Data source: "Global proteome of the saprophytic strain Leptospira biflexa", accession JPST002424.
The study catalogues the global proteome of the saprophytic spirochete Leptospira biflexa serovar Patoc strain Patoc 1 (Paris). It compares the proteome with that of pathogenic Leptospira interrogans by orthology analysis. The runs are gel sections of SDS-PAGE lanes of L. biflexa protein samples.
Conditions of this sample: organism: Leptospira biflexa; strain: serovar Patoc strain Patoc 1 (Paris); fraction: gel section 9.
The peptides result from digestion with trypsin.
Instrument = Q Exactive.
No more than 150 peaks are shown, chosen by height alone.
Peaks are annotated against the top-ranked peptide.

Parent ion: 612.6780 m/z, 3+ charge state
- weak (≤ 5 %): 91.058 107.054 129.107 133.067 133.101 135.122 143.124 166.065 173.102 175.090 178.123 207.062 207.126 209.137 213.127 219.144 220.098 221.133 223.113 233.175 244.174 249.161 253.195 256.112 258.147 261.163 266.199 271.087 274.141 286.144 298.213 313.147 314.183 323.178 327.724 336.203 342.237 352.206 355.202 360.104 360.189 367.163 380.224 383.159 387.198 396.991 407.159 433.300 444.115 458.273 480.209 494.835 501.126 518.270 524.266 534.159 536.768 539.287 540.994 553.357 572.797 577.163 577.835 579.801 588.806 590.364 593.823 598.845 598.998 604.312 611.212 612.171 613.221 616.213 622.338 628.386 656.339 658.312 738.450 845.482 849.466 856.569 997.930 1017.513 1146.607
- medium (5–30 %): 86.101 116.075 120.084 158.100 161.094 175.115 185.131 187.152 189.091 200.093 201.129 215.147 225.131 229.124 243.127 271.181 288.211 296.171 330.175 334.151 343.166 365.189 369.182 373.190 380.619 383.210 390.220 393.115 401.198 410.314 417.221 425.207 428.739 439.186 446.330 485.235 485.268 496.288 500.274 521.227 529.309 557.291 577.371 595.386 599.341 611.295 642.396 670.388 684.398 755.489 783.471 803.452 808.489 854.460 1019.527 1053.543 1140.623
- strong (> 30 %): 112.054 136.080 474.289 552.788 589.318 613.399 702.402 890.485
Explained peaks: 136.080 -> imm(Y) | 258.147 -> internal GLS | 271.181 -> y2-NH3 | 288.211 -> y2 | 298.213 -> internal IAL | 330.175 -> internal LSE | 387.198 -> internal GLSE | 474.289 -> y3 | 518.270 -> y8-H2O^2+ | 589.318 -> y4 | 599.341 -> b6 | 642.396 -> a7 | 670.388 -> b7 | 684.398 -> y5-H2O | 702.402 -> y5 | 783.471 -> b8 | 803.452 -> y6 | 890.485 -> y7 | 1053.543 -> y8
Candidates:
* VGLSEIALYSTLDWIR, 99%
Modified residues: none | Calculated mass: 1834.9829 Da | Neutral mass: 1835.012 Da | Stretches of unproven order: V1-I6, I15-R16